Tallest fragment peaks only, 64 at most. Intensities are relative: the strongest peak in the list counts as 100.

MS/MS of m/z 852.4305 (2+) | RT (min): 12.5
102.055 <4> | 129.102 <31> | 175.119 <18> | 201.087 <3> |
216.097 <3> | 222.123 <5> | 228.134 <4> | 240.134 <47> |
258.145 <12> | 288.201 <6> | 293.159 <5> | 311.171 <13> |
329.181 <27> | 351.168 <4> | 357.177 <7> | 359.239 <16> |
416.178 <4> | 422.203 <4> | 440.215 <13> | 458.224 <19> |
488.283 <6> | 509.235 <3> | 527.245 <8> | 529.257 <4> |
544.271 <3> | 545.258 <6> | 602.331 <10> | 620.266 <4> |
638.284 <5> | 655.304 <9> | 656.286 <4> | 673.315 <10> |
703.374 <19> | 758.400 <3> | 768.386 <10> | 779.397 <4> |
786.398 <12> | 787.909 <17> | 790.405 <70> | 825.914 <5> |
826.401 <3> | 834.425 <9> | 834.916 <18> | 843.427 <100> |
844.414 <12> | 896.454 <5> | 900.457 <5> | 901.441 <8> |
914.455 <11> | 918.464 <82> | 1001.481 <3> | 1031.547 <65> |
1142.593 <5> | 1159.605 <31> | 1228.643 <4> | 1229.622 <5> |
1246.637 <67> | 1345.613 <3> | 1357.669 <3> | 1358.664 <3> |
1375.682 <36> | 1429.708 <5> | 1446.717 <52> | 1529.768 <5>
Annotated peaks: 175.119 (y1), 288.201 (y2), 359.239 (y3), 488.283 (y4), 602.331 (y5), 703.374 (y6), 790.405 (y7), 918.464 (y8), 1031.547 (y9), 1159.605 (y10), 1246.637 (y11), 1375.682 (y12), 1446.717 (y13), 787.909 (y14++), 258.145 (b2), 329.181 (b3), 458.224 (b4), 545.258 (b5), 673.315 (b6), 786.398 (b7), 914.455 (b8), 1001.481 (b9), 1345.613 (b12), 900.457 (y8-H2O), 901.441 (y8-NH3), 1229.622 (y11-NH3), 1357.669 (y12-H2O), 1358.664 (y12-NH3), 779.397 (y14-NH3++), 240.134 (b2-H2O), 311.171 (b3-H2O), 440.215 (b4-H2O), 527.245 (b5-H2O), 655.304 (b6-H2O), 656.286 (b6-NH3), 768.386 (b7-H2O), 896.454 (b8-H2O), 102.055 (a1), 758.400 (a7), 843.427 (p-H2O++), 201.087 (int AE), 216.097 (int SQ), 416.178 (int AESQ)
First choice: EKAESQLQSTNEAIR - confident
Mass error: -1.3 ppm
Source protein: Polysaccharide deacetylase (Amuc_1500, B2UL49)
Taxon: Akkermansia muciniphila
Residues whose order the peaks leave open: none

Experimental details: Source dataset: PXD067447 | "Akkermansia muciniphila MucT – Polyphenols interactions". The material is from Akkermansia muciniphila ATCC BAA-835. Sample details: strain: MucT (ATCC BAA-835); material: cells; medium: basal medium; treatment: vehicle control; time: 12 h. Digestion protease: trypsin. Fragmentation: HCD; instrument: Orbitrap Exploris 480.